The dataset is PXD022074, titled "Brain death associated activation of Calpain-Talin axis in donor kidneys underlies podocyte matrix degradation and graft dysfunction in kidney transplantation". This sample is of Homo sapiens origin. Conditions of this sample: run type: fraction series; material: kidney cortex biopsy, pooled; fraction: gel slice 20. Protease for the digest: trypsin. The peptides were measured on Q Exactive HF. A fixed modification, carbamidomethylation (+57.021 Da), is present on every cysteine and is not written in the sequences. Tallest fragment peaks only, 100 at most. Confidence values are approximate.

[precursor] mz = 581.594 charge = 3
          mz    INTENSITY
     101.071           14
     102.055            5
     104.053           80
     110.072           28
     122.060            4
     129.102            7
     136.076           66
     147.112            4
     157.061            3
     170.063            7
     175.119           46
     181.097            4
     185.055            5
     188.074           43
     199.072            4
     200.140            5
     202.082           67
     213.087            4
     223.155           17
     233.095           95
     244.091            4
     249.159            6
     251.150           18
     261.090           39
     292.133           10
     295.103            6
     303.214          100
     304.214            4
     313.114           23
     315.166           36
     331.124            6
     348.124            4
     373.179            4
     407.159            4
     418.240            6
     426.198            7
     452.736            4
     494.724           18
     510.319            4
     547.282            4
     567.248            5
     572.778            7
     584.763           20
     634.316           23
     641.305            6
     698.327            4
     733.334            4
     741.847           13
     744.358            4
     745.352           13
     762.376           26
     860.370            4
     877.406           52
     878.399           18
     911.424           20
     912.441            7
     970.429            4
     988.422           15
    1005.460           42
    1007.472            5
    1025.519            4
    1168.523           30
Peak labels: 101.071 imm Q; 102.055 imm E; 104.053 imm M; 136.076 imm Y; 175.119 y1; 202.082 internal SN; 233.095 a2; 244.091 internal QD; 261.090 b2; 303.214 y2; 313.114 internal ESN-18; 315.166 internal SNL; 331.124 internal ESN; 348.124 b3; 373.179 y6-17^2; 407.159 internal YQD; 418.240 y3; 494.724 y8-17^2; 547.282 y4; 584.763 y9^2; 634.316 y5; 641.305 y10^2; 698.327 y11^2; 733.334 y12-17^2; 741.847 y12^2; 744.358 y6-18; 745.352 y6-17; 762.376 y6; 860.370 y7-17; 877.406 y7; 988.422 y8-17; 1005.460 y8; 1168.523 y9
Candidate: MESNLYQDQSEDKR
Certainty: 0.99
Modified residues: none; Molecular formula: C70H111N21O29S; Calculated mass: 1741.7577 Da; Share of listed intensity explained: 77%; Bonds covered: 12 of 13; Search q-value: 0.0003; Protein: Small integral membrane protein 24 (SMIM24, O75264); Location: 71-84; Protein's organism: Homo sapiens; Precursor neutral mass: 1741.760 Da; Residues whose order the peaks leave open: M1-E2